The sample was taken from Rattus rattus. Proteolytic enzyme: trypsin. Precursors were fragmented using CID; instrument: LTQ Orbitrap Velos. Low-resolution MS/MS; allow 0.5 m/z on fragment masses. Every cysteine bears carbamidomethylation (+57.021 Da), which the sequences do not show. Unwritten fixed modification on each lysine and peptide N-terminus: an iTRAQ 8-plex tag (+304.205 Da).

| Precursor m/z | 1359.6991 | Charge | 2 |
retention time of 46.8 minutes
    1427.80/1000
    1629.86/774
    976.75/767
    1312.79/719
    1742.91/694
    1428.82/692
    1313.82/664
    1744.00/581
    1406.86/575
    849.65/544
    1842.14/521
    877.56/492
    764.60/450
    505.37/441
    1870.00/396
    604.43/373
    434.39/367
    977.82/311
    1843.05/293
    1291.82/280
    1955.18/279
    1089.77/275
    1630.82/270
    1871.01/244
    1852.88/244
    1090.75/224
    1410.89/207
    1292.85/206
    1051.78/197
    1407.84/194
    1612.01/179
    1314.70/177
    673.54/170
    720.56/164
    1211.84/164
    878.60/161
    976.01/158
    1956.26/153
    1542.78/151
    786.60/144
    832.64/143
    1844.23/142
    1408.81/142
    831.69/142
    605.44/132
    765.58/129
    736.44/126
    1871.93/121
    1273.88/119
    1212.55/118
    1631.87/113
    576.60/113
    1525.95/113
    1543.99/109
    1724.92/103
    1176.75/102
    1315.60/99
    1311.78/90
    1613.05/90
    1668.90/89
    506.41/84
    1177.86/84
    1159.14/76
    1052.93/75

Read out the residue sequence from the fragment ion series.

Precursor m/z = 1359.6991, charge = 2+, neutral mass = 2717.384 Da.

Here is the y series, read from the C-terminus and starting from water plus a proton (19.018):
y? 720.56: +701.54 = unidentified residues
y? 849.65: +129.09 = E
y? 1051.78: +202.13 = a gap consistent with A + M, or D + S, or T + T
y? 1211.84: +160.06 = C(+57.02)
y? 1312.79: +100.95 = T
y? 1427.80: +115.01 = D
y? 1542.78: +114.98 = D
y? 1629.86: +87.08 = S
y? 1742.91: +113.05 = L/I
y? 1842.14: +99.23 = V
y? 1955.18: +113.04 = L/I
Intact peptide (MH+) less the final y ion: 763.21 = unidentified residues

Series: b; read from: N-terminus; start: a proton (1.007):
b1 434.39: +433.38 = E with the terminal +304.21
b2 505.37: +70.98 = A
b3 604.43: +99.06 = V
b4 764.60: +160.17 = C(+57.02)
b5 877.56: +112.96 = L/I
b6 976.75: +99.19 = V
b7 1089.77: +113.02 = L/I
b8 1176.75: +86.98 = S
b9 1291.82: +115.07 = D
b10 1406.86: +115.04 = D
b? 1870.00: +463.14 = unidentified residues

So far the sequence reads EAVCLVLSDDTC[gap 202.13]E[gap 701.54], with masses in place of the unread parts. Any L could be I.

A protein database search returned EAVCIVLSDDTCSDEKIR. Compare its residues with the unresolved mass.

SD weighs 202.059, for the gap of 202.13.
K(itraq8)IR weighs 701.485, for the gap of 701.54.
The peptide's calculated mass is 2717.383 Da.

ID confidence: 99%
Assignments: {"y9": 1427.80, "y11": 1629.86, "b6": 976.75, "y8": 1312.79, "y12": 1742.91, "y9 isotope": 1428.82, "y8 isotope": 1313.82, "y12 isotope": 1744.00, "b10": 1406.86, "y4": 849.65, "y13": 1842.14, "b5": 877.56, "b4": 764.60, "b2": 505.37, "b14": 1870.00, "b3": 604.43, "b1": 434.39, "b6 isotope": 977.82, "y13 isotope": 1843.05, "b9": 1291.82, "y14": 1955.18, "b7": 1089.77, "y11 isotope": 1630.82, "b14 isotope": 1871.01, "b7 isotope": 1090.75, "y9-NH3": 1410.89, "b9 isotope": 1292.85, "y6": 1051.78, "b10 isotope": 1407.84, "y3": 720.56, "y7": 1211.84, "b5 isotope": 878.60, "y14 isotope": 1956.26, "y10": 1542.78, "y4-NH3": 832.64, "y4-H2O": 831.69, "b3 isotope": 605.44, "b4 isotope": 765.58, "a4": 736.44, "b9-H2O": 1273.88, "a3": 576.60, "y12-H2O": 1724.92, "b8": 1176.75, "b2 isotope": 506.41, "b8 isotope": 1177.86, "y6 isotope": 1052.93}